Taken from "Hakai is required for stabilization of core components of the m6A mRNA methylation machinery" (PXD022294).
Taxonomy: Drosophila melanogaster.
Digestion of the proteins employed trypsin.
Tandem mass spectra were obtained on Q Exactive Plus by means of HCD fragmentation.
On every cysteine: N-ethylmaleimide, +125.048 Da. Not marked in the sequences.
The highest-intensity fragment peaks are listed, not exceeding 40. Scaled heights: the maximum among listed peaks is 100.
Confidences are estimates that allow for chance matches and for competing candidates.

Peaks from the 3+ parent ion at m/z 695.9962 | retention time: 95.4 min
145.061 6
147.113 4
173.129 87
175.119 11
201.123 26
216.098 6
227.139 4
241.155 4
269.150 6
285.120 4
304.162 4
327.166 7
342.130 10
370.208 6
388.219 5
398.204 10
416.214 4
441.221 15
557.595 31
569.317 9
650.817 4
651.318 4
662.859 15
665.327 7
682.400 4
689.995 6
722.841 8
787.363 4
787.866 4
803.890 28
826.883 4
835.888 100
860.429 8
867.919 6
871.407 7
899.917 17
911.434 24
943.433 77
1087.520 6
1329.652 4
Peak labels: 145.061 (int(SG)), 173.129 (a2), 175.119 (y1), 201.123 (b2), 216.098 (int(SGA)), 304.162 (y2), 327.166 (b4-H2O), 342.130 (int(PED)), 388.219 (a5), 398.204 (b5-H2O), 416.214 (b5), 441.221 (y3), 569.317 (y4), 665.327 (y10^2), 682.400 (y5), 689.995 (p-H2O^3), 722.841 (y11^2), 787.363 (y12^2), 787.866 (y12^2 isotope), 803.890 (y13-CH4SO^2), 826.883 (y13-H2O^2), 835.888 (y13^2), 867.919 (y15-CH4SO^2), 871.407 (y14^2), 899.917 (y15^2), 911.434 (y16-CH4SO^2), 943.433 (y16^2), 1087.520 (y8), 1329.652 (y10)
Peptide call: SLSGAPEDLEEM[Oxidation]EIKHER - 0.99
Formula: C86H140N24O34S | Calculated monoisotopic mass: 2084.9684 Da | Mass error: -0.8 ppm | Intensity explained: 85% | Bond coverage: 13 of 17 | Neutral mass: 2084.967 Da